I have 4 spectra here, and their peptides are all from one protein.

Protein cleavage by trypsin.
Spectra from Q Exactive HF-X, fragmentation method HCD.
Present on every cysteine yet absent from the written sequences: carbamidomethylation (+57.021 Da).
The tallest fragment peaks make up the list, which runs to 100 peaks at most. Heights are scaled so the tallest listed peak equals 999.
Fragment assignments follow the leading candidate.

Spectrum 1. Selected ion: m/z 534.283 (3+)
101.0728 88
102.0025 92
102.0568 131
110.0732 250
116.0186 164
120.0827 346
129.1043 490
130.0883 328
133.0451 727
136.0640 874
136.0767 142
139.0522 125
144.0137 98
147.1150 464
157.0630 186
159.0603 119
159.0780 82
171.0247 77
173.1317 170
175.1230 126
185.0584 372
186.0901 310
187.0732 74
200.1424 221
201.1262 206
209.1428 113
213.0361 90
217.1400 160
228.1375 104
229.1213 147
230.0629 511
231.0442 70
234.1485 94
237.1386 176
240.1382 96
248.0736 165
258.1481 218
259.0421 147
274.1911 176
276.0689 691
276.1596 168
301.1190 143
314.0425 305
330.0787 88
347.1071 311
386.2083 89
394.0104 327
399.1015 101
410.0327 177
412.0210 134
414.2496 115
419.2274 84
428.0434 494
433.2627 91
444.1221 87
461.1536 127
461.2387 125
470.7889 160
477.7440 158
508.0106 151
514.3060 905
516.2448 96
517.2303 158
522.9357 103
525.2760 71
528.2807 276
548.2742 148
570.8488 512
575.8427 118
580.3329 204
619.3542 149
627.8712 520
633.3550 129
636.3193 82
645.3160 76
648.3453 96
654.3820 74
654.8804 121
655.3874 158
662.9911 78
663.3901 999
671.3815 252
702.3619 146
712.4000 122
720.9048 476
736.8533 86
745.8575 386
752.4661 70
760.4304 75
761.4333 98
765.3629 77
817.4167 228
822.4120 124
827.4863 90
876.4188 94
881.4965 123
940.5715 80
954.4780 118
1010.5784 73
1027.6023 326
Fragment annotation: y1 +K 147.1150, y2 +E 276.1596, y4 +GQ 461.2387, y6 +PL 671.3815, y7 +R 827.4863, y7²⁺ 414.2496, y8 +I 940.5715, y8²⁺ 470.7889, y9 +S 1027.6023, y9²⁺ 514.3060, y10²⁺ +I 570.8488, y11²⁺ +N 627.8712, y12²⁺ +A 663.3901, y13²⁺ +D 720.9048, b2 +CD 276.0689, b3 +A 347.1071, b4 +N 461.1536, y1-H2O 129.1043, y1-NH3 130.0883, y2-H2O 258.1481, y3-H2O 386.2083, y9-NH3 1010.5784, y11-NH3²⁺ 619.3542, y12-H2O²⁺ 654.3820, y12-NH3²⁺ 654.8804, b4-NH3 444.1221, a1 133.0451, a2 248.0736, parent-H2O³⁺ 528.2807, internal-DA-CO 159.0780, internal-IS-CO 173.1317, internal-AN 186.0901, internal-DA 187.0732, internal-NI-CO 200.1424, internal-IS 201.1262, internal-NI 228.1375, internal-DAN 301.1190, internal-PLGQE 525.2760, imm Q 101.0728, imm E 102.0568, y12-NH3²⁺ iso1 655.3874
Peptide call: CDANISIRPLGQEK, secure

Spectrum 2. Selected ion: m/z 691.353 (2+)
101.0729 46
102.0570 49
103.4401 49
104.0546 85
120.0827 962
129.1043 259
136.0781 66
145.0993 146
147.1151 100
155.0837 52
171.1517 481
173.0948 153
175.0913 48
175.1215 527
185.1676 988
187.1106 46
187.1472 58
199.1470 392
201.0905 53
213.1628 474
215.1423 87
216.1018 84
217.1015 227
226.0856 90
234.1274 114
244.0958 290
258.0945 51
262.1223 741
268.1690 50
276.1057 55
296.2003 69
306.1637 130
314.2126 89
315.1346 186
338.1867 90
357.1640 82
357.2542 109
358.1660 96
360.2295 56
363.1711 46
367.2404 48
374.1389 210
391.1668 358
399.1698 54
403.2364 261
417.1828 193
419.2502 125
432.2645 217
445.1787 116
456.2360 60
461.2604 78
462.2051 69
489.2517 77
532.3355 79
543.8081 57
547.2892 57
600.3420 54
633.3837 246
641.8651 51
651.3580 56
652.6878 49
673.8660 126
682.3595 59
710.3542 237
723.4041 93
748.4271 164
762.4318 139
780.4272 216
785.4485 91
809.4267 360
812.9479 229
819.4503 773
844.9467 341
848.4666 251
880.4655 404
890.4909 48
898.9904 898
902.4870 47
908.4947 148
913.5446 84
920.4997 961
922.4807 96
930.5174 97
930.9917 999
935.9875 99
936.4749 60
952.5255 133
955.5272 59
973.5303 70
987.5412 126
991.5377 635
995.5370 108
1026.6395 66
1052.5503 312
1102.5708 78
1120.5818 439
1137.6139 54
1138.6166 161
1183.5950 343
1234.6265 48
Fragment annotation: y1 +R 175.1215, y2 +M 306.1637, y3 +L 419.2502, y4 +L 532.3355, y5 +T 633.3837, y6 +E 762.4318, y7 +G 819.4503, y8 +T 920.4997, y9 +A 991.5377, y10 +E 1120.5818, y11 +N 1234.6265, b2 +FN 262.1223, b3 +E 391.1668, b4 +A 462.2051, y8-H2O 902.4870, y9-H2O 973.5303, y10-H2O 1102.5708, b3-NH3 374.1389, b4-NH3 445.1787, a2 234.1274, a3 363.1711, internal-NEA 315.1346, imm E 102.0570, imm M 104.0546, imm F 120.0827
Peptide call: FNEATGETLLMR, secure
Further peaks fit a co-eluting peptide: VVMGSVVYDGSLR [z=2] - b2 199.1470, y4 432.2645, y5 547.2892, y6 710.3542, y7 809.4267, y8 908.4947, y10 1052.5503, y11 1183.5950

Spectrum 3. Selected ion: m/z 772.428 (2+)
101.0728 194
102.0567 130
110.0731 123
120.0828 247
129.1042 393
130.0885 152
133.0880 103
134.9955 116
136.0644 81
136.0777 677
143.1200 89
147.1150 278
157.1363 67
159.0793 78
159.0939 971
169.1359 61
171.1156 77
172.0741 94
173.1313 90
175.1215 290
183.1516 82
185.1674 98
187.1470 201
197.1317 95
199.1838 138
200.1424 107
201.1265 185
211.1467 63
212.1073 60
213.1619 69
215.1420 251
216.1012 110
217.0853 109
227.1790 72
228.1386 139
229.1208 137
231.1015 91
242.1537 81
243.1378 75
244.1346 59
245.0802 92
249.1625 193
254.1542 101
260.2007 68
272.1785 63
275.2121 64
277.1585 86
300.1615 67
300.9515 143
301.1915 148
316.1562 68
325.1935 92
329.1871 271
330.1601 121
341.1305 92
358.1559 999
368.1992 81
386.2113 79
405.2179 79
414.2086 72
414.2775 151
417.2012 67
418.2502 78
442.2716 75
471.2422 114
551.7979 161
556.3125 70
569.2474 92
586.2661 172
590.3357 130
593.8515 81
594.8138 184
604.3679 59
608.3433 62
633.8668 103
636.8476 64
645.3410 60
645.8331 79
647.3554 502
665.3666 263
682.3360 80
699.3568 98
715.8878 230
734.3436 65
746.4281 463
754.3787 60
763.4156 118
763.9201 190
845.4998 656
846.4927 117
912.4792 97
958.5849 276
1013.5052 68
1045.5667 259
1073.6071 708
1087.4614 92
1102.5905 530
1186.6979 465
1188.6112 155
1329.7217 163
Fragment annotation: y1 +R 175.1215, y5 590.3357, y6 +G 647.3554, y7 +V 746.4281, y8 +V 845.4998, y9 +I 958.5849, y10 +D 1073.6071, y11 +I 1186.6979, y11²⁺ 593.8515, b2 +NG 172.0741, b3 +W 358.1559, b4 +I 471.2422, b5 +D 586.2661, b6 +I 699.3568, b3-NH3 341.1305, b5-NH3 569.2474, b6-NH3 682.3360, a3 330.1601, parent-H2O²⁺ 763.4156, parent-NH3²⁺ 763.9201, imm E 102.0567, imm W 159.0939
Peptide call: NGWIDIVVGGETKR, secure

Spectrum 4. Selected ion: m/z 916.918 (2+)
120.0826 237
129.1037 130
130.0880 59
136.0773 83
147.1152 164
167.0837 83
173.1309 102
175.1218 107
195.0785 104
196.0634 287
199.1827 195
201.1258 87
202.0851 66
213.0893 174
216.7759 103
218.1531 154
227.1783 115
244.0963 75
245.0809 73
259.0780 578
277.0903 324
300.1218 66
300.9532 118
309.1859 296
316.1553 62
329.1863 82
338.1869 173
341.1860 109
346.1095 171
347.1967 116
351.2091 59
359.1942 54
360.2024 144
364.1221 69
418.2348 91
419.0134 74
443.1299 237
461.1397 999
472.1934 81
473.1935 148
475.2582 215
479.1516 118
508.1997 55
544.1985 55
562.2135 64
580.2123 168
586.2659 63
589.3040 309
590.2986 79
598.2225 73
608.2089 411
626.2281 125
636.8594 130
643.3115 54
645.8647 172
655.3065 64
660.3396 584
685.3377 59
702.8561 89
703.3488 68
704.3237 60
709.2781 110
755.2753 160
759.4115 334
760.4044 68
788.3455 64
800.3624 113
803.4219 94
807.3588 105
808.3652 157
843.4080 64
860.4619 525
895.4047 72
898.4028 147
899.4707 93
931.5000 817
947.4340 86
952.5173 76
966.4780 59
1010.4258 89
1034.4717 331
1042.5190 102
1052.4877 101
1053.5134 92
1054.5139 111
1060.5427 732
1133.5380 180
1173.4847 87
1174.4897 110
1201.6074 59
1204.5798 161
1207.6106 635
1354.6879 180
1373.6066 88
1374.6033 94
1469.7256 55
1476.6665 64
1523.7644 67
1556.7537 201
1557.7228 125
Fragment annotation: y1 +K 147.1152, y2 +A 218.1531, y3 +E 347.1967, y4 +A 418.2348, y5 +G 475.2582, y6 +N 589.3040, y7 +A 660.3396, y8 +V 759.4115, y9 +T 860.4619, y10 +A 931.5000, y11 +E 1060.5427, y12 +F 1207.6106, y13 +F 1354.6879, y14 +D 1469.7256, y15 +S 1556.7537, b2 +EM[Oxidation] 277.0903, b3 +S 364.1221, b4 +D 479.1516, b5 +F 626.2281, b10 1173.4847, y1-H2O 129.1037, y1-NH3 130.0880, y2-NH3 201.1258, y3-H2O 329.1863, y7-NH3 643.3115, y11-H2O 1042.5190, b2-CH4SO 213.0893, b2-H2O 259.0780, b3-CH4SO 300.1218, b3-H2O 346.1095, b4-H2O 461.1397, b5-H2O 608.2089, b6-H2O 755.2753, b9-CH4SO 1010.4258, a5 598.2225, imm F 120.0826, b10 iso1 1174.4897
Peptide call: EM[Oxidation]SDFFEATVANGAEAK, secure

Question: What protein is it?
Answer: Aspartyl/glutamyl-tRNA(Asn/Gln) amidotransferase subunit B (gatB, A0A1D2LXJ6, Brochothrix thermosphacta).

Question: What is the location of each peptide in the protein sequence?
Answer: NGWIDIVVGGETKR (102-115), CDANISIRPLGQEK (192-205), FNEATGETLLMR (249-260), EMSDFFEATVANGAEAK (323-339).

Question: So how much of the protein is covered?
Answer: Covered: 57 of 476 residues = 12%.